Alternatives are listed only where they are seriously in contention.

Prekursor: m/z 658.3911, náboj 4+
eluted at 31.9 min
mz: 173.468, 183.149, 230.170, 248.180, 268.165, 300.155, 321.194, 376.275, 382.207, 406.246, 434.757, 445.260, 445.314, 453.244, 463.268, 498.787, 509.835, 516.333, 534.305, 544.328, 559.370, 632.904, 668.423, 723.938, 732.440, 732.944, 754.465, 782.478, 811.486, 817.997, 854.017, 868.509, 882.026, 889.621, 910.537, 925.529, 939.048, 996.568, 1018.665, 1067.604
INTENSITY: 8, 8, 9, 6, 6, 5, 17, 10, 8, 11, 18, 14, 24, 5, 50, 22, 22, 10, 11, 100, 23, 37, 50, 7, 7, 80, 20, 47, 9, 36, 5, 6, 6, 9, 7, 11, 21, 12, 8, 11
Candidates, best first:
1. (tmt)-GGTVPLGGGAAVEAFVEGVK(tmt)K(tmt) | 99%
Calculated mass: 2629.5412 Da; Precursor error: -2.2 ppm; From protein: Pru domain-containing protein (CTHT_0057900, G0SCN9); Position in protein: 372-392; Organism: Chaetomium thermophilum; Measured neutral mass: 2629.535 Da; Order not fixed by the main ion series: G1-T3, P5-L6, G18-K20
Ions assigned:
376.275  y1 +K(tmt)
889.621  y4 +GVK(tmt)
445.314  y4(2+)
1018.665  y5 +E
509.835  y5(2+)
559.370  y6(2+) +V
632.904  y7(2+) +F
668.423  y8(2+) +A
732.944  y9(2+) +E
782.478  y10(2+) +V
817.997  y11(2+) +A
882.026  y13(2+) +GA
910.537  y14(2+) +G
939.048  y15(2+) +G
445.260  b3 +(tmt)-GGT
544.328  b4 +V
754.465  b6 +PL
811.486  b7 +G
868.509  b8 +G
925.529  b9 +G
996.568  b10 +A
1067.604  b11 +A
723.938  y9-H2O(2+)
516.333  a4
268.165  int PLG
300.155  int AVE
382.207  int PLGGG
453.244  int PLGGGA
230.170  intact tag

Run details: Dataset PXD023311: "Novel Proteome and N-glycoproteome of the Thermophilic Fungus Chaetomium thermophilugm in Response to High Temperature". The sample comes from Thermochaetoides thermophila. Experimental condition: strain: CGMCC 3.17990; material: mycelium; medium: CCM medium; time: 3 days growth; temperature: 30, 50 and 55 °C mixed in one TMT set; fraction: 14. Digestion of the proteins employed trypsin. Fragmentation by HCD; spectra measured on Q Exactive Plus.